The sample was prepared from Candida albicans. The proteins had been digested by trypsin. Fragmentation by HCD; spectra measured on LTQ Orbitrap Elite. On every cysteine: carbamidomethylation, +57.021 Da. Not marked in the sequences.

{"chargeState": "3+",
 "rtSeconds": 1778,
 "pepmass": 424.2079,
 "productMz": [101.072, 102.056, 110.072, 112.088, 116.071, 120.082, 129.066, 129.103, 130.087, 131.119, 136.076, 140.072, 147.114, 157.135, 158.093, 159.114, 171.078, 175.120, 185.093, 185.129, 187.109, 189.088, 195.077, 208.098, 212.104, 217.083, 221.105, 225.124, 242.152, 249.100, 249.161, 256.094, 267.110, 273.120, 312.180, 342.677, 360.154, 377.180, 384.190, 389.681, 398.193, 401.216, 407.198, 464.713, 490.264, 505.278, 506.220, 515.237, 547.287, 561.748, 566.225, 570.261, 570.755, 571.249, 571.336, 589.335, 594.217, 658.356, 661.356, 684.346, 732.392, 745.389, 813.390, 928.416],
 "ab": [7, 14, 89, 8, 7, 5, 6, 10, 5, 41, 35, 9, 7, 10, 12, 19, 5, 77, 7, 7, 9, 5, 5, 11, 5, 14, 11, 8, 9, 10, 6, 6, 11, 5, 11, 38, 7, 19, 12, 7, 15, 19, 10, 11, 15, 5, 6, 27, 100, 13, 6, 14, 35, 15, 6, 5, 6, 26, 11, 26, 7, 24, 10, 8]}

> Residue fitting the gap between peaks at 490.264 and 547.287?
Observed difference: 57.023. Matching residue: glycine (G). Residue mass: 57.021.

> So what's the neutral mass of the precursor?
Neutral mass: 1269.602 Da; formula: (m/z − 1.00728) × 3.

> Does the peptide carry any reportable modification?
No reportable modification.

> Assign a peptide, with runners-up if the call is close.
LQTDEHGLSDR
Reliability: 0.99
Could also be: n/a

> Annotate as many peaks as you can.
101.072 -> imm. Q, 102.056 -> imm. E, 110.072 -> imm. H, 112.088 -> imm. R-17, 158.093 -> y1-17, 175.120 -> y1, 189.088 -> int(TD-28), 217.083 -> int(TD), 225.124 -> b2-17, 242.152 -> b2, 249.100 -> int(EH-18), 267.110 -> int(EH), 273.120 -> y2-17, 342.677 -> y6(2+), 360.154 -> y3-17, 377.180 -> y3, 398.193 -> y7-18(2+), 407.198 -> y7(2+), 464.713 -> y8(2+), 490.264 -> y4, 515.237 -> y9(2+), 547.287 -> y5, 570.261 -> y10-18(2+), 570.755 -> y10-17(2+), 684.346 -> y6, 813.390 -> y7, 928.416 -> y8

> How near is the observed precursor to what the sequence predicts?
Calculation gives m/z 424.2056, hence an error of +5.4 ppm.